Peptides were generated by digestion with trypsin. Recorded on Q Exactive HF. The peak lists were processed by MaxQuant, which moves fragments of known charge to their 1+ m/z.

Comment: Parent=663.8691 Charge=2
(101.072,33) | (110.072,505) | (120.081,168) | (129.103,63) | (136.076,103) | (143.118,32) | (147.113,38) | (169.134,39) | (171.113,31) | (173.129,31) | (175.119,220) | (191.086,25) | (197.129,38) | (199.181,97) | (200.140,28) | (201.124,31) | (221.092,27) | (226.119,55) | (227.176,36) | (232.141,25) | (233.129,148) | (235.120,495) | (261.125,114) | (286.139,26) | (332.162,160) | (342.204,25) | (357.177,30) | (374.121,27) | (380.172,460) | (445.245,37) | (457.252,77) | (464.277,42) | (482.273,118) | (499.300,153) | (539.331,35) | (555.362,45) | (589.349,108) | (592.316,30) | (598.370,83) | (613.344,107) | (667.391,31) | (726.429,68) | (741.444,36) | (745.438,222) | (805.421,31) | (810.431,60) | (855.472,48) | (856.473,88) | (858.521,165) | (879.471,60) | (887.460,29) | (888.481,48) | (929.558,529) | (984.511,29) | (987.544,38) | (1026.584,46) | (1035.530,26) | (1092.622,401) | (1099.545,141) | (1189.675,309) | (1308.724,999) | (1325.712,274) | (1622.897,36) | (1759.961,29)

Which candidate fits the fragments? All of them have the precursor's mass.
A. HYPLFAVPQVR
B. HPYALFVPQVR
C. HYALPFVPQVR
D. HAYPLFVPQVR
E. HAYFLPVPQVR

It's B: HPYALFVPQVR.

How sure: near certain
Matched peaks: 101.07 = Q immonium, 110.07 = H immonium, 120.08 = F immonium, 136.08 = Y immonium, 169.13 = VP-CO internal, 175.12 = y1, 197.13 = VP internal, 226.12 = PQ internal, 233.13 = PY-CO internal, 235.12 = b2, 261.13 = PY internal, 332.16 = PYA internal, 380.17 = b3-H2O, 445.25 = PYAL internal, 482.27 = y4-NH3, 499.30 = y4, 592.32 = PYALF internal, 598.37 = y5, 745.44 = y6, 810.43 = b7-H2O, 858.52 = y7, 929.56 = y8, 1092.62 = y9, 1189.68 = y10